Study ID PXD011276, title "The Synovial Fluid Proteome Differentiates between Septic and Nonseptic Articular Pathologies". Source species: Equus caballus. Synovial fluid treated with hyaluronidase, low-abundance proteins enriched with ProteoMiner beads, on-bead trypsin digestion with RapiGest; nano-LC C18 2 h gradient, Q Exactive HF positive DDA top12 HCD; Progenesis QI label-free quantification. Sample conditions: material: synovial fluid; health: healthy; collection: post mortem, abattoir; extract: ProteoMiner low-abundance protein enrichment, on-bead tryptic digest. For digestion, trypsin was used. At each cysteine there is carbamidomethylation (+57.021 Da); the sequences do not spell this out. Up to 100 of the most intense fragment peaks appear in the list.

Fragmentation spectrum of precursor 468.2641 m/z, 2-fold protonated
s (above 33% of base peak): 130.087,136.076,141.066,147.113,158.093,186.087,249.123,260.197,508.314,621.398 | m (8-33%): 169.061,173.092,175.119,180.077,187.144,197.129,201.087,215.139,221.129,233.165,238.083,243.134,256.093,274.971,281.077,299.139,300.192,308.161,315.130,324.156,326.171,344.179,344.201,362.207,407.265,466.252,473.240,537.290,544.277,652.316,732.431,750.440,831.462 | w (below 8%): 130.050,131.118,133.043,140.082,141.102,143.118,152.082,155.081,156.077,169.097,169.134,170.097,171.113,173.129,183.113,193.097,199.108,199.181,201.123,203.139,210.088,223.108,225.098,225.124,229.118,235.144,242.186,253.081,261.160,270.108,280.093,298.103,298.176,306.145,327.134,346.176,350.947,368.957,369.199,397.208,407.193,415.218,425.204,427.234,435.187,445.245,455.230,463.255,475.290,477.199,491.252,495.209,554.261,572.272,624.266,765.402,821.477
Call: NAEITFIK 99%
Modified residues: none | Calculated mass: 934.5124 Da | Error: +1.4 ppm | Share of listed intensity explained: 43% | Organism: Equus caballus | Measured neutral mass: 934.514 Da | Stretches of unproven order: none
What each peak is:
130.087	y1-17
147.113	y1
158.093	a2
169.061	b2-17
186.087	b2
242.186	y2-18
260.197	y2
298.103	b3-17
315.130	b3
326.171	internal EIT-18
344.179	internal EIT
362.207	internal ITF
407.265	y3
415.218	internal AEIT
475.290	internal ITFI
491.252	internal EITF
508.314	y4
621.398	y5
732.431	y6-18
750.440	y6
821.477	y7
Probably mixed in: YYVTIIDAPGHR (3+), giving y1 175.119, b2 327.134, y3 369.199, y4 466.252, y5 537.290, y6 652.316, y7 765.402